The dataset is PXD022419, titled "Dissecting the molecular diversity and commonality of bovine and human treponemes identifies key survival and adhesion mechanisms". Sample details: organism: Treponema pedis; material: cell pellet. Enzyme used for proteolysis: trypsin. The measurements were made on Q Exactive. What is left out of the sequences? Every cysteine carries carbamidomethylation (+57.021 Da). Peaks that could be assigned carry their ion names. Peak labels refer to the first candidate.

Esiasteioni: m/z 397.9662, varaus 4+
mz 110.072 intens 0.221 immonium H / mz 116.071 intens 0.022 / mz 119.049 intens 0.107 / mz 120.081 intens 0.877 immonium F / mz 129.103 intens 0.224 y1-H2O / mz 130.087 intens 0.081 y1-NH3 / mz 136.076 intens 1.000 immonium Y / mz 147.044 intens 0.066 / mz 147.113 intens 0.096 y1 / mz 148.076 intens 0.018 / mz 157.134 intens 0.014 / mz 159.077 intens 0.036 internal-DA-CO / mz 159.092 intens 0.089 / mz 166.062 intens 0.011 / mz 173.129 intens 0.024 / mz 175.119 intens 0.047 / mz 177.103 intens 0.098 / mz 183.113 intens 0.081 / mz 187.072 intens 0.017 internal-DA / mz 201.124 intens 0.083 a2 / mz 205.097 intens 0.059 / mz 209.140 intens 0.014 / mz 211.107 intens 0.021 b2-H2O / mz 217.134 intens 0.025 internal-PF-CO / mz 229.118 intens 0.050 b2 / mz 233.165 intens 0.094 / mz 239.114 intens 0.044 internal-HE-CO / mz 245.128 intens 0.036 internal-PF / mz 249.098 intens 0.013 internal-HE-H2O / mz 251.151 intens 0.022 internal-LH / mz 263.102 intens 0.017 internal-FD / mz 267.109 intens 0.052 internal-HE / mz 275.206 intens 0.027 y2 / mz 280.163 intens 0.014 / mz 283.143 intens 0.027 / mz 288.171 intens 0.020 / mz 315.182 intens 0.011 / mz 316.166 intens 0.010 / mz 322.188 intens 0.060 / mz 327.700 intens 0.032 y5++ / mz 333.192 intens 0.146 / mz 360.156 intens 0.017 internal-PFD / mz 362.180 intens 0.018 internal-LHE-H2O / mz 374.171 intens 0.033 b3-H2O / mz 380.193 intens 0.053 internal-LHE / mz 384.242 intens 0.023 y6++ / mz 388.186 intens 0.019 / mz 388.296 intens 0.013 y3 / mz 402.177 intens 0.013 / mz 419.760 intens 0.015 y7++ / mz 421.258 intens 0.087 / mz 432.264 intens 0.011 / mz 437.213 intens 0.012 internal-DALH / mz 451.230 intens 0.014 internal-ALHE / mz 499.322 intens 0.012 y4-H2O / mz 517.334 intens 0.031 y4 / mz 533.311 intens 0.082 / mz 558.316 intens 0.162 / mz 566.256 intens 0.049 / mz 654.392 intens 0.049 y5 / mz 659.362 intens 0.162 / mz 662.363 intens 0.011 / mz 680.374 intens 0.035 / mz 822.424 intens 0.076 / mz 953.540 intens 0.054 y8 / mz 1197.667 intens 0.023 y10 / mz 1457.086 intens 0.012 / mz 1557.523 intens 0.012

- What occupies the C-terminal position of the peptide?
  K, lysine.

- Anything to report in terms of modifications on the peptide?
  No, none to report.

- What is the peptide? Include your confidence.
  1. EVYPFDALHELKK [99%]
Likely also present: YGFYTHVFR [z=3] - 175.12 -> y1, 322.19 -> y2, 421.26 -> y3, 558.32 -> y4, 659.36 -> y5, 822.42 -> y6